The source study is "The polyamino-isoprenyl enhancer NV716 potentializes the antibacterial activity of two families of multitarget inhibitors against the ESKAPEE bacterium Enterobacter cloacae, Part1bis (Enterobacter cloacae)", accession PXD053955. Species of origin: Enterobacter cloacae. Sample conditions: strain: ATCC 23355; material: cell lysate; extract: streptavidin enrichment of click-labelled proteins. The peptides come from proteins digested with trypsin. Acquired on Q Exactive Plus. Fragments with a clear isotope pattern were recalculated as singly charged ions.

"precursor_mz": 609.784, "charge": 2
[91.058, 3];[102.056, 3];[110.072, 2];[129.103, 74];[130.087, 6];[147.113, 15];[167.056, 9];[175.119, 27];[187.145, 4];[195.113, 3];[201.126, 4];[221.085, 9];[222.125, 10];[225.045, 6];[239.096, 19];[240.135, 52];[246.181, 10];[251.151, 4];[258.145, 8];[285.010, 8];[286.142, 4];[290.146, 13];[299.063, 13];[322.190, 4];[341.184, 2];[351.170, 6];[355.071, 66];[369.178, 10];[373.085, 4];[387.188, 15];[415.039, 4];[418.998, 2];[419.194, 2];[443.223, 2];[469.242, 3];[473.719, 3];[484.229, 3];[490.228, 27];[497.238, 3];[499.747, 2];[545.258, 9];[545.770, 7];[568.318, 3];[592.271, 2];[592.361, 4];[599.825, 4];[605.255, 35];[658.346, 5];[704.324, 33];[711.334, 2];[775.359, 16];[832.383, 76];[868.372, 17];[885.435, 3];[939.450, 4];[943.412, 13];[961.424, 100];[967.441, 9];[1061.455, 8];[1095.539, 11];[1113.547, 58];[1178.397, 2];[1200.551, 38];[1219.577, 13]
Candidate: EKEGAVDAEDR (almost certain, 99%)
Mods: none; Intensity explained: 48%; Backbone bonds with an ion: 10 of 10; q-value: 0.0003
Interpreted peaks: 961.424 (y_9), 832.383 (y_8), 240.135 (b_2-H2O), 605.255 (y_5), 704.324 (y_6), 490.228 (y_4), 175.119 (y_1), 775.359 (y_7), 387.188 (b_3), 943.412 (y_9-H2O), 290.146 (y_2), 369.178 (b_3-H2O), 545.258 (y_10^2), 258.145 (b_2), 286.142 (AVD internal), 497.238 (b_5-H2O), 102.056 (a_1), 419.194 (y_3), 711.334 (b_7-H2O)